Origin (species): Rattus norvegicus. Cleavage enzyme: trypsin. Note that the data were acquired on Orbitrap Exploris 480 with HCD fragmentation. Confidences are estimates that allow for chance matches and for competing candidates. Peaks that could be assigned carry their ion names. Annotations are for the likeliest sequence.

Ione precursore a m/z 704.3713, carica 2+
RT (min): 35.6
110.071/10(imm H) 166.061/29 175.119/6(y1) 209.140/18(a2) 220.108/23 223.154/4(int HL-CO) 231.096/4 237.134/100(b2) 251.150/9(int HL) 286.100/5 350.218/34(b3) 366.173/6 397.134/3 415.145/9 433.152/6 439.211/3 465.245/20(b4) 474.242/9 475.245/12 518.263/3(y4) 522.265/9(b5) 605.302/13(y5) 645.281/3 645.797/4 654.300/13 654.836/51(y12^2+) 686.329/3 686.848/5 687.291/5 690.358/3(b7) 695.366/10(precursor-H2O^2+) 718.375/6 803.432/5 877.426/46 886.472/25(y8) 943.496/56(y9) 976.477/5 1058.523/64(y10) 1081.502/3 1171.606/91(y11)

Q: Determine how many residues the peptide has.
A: Length: 13 residues.

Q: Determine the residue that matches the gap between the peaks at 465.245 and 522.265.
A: The peaks are 57.020 apart, matching glycine (G) with residue mass 57.021.

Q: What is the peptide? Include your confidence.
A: VHLDGPALSSQQR (confidence 99%)

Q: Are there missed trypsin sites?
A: None were missed.

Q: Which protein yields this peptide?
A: Thymidine phosphorylase (Tymp, Q5FVR2), residues 433 to 445.

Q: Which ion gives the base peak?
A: The peak at m/z 237.134 belongs to b2, i.e. the first 2 residues (VH), charge 1+.

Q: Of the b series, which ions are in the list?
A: b2, b3, b4, b5 and b7.